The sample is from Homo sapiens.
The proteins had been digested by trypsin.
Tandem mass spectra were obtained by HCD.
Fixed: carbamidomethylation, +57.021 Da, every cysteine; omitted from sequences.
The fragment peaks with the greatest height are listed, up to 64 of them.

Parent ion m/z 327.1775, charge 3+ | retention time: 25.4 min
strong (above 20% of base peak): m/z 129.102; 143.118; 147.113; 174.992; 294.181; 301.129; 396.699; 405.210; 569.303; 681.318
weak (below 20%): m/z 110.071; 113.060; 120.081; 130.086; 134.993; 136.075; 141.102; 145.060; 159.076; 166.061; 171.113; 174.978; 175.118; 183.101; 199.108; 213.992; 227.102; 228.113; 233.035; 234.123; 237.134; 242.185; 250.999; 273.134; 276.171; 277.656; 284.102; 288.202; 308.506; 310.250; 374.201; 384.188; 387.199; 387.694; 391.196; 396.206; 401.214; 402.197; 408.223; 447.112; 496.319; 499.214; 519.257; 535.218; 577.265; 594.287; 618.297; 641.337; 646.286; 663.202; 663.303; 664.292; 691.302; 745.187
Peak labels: immonium F at 120.08 | y1-H2O at 129.10 | y1-NH3 at 130.09 | b3-H2O 2+ at 141.10 | a2 at 143.12 | SG internal at 145.06 | y1 at 147.11 | b2 at 171.11 | LK internal at 242.19 | y2-H2O at 276.17 | y2 at 294.18 | y3-NH3 at 391.20 | y7-H2O 2+ at 396.21 | y7-NH3 2+ at 396.70 | KSGE internal at 402.20 | y7 2+ at 405.21 | y3 at 408.22 | y4-H2O at 519.26 | y5-NH3 at 577.27 | y5 at 594.29 | y6-H2O at 663.30 | y6-NH3 at 664.29 | y6 at 681.32
Suggested sequence: GLKSGENFK (confidence 99%)
Modified residues: none
Error: -2.8 ppm
Taxon: Homo sapiens
Neutral mass: 978.511 Da
Order not fixed by the main ion series: G1-L2, G5-E6